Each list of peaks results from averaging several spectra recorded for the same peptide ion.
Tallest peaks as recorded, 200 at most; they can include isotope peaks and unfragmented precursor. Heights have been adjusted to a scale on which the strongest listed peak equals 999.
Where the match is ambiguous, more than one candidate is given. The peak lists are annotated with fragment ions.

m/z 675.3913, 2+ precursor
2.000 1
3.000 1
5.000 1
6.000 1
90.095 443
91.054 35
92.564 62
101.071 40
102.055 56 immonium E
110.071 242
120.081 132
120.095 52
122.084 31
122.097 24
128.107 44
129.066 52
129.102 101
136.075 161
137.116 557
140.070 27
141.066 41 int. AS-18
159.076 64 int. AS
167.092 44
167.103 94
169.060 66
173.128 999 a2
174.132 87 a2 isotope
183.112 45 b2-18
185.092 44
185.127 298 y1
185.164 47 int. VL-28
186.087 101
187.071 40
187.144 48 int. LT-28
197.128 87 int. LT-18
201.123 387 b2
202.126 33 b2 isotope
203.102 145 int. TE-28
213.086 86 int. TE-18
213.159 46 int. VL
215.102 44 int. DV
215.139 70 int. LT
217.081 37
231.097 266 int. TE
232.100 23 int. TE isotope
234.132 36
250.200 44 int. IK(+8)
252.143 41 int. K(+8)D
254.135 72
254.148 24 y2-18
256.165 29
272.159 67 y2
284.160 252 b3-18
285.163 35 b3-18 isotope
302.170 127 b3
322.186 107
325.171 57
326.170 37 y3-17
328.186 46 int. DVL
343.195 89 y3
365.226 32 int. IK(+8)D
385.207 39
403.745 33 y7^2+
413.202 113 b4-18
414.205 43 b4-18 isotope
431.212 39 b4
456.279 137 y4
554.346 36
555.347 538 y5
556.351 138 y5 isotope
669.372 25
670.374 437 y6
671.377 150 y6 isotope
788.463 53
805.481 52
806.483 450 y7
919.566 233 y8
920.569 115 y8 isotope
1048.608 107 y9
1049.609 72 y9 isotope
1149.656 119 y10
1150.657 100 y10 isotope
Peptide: SLTEIK(+8)DVLASR(+10)
Estimated probability: 0.99
Alternatives: none
Mods: a heavy SILAC label on K6 and a heavy SILAC label on R12
Species: Escherichia coli
Order not shown by the fragments: S1-L2

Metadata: The sample material stems from Escherichia coli. Peptides were fragmented with HCD.